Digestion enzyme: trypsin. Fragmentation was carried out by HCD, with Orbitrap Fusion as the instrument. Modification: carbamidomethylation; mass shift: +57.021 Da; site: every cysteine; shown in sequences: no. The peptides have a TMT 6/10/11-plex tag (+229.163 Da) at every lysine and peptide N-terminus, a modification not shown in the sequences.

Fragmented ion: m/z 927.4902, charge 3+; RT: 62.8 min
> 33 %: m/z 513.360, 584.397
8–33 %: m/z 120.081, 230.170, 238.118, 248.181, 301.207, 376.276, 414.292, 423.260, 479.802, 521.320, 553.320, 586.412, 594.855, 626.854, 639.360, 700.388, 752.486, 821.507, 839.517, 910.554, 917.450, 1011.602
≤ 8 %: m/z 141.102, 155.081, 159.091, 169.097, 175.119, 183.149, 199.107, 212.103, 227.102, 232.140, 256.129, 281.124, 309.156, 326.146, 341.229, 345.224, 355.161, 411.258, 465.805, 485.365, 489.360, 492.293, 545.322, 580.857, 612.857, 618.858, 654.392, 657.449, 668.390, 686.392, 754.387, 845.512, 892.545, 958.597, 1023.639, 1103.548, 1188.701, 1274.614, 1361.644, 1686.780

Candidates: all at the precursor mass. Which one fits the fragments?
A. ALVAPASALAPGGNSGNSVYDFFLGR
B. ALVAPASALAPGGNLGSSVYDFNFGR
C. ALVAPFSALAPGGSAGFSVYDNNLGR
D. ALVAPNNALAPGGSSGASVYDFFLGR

It is A, ALVAPASALAPGGNSGNSVYDFFLGR.

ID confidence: 99%
Fragment matches: 584.397 (b4) | 513.360 (b3) | 238.118 (int. PAS-H2O) | 639.360 (y5) | 230.170 (intact tag) | 414.292 (b2) | 910.554 (b8) | 821.507 (b7-H2O) | 839.517 (b7) | 301.207 (b1) | 120.081 (F immonium) | 917.450 (y7) | 752.486 (b6) | 175.119 (y1) | 1023.639 (b9) | 232.140 (y2) | 1103.548 (y9) | 141.102 (int. AP-CO) | 326.146 (int. PGGN) | 892.545 (b8-H2O) | 256.129 (int. PAS) | 492.293 (y4) | 155.081 (int. PG) | 345.224 (y3) | 212.103 (int. PGG) | 169.097 (int. AP) | 1686.780 (y16) | 1361.644 (y12) | 485.365 (a3) | 1274.614 (y11) | 754.387 (y6)